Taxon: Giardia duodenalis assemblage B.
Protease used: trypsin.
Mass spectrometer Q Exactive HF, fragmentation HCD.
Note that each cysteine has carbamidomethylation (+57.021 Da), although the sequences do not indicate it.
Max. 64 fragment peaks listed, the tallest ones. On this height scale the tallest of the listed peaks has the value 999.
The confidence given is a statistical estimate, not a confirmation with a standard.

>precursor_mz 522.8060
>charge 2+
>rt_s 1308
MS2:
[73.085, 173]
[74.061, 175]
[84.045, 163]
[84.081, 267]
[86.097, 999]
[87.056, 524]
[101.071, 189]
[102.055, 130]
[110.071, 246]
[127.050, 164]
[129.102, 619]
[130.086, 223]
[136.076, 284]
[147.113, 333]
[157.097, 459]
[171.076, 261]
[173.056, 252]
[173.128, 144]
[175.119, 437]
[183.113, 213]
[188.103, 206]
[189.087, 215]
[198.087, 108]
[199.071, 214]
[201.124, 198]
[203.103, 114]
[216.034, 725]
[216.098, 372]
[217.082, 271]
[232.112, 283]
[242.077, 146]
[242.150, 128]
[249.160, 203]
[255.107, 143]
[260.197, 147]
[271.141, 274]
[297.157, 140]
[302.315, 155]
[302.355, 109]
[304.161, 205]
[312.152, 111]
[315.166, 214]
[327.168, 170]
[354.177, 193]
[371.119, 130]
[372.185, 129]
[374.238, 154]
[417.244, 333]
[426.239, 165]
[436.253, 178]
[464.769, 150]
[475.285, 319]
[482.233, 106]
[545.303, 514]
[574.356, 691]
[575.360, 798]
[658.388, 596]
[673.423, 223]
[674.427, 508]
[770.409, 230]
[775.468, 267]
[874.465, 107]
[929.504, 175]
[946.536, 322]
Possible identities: {"VGNTVVTNIK": "99%"}
Mods: none
Calculated mass: 1043.5975 Da
Mass error: -0.1 ppm
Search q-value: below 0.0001
Stretches of unproven order: V1-G2
What each peak is: 147.113 y1; 260.197 y2; 374.238 y3; 475.285 y4; 574.356 y5; 673.423 y6; 157.097 b2; 271.141 b3; 372.185 b4; 130.086 y1-NH3; 354.177 b4-H2O; 129.102 a2; 297.157 internal-NTV-H2O; 315.166 internal-NTV; 74.061 imm T; 84.081 imm K-NH3; 86.097 imm L/I; 87.056 imm N
Likely interfering peptide: GDSELQIER (2+), giving 173.056 b2; 175.119 y1; 304.161 y2; 417.244 y3; 545.303 y4; 658.388 y5; 874.465 y7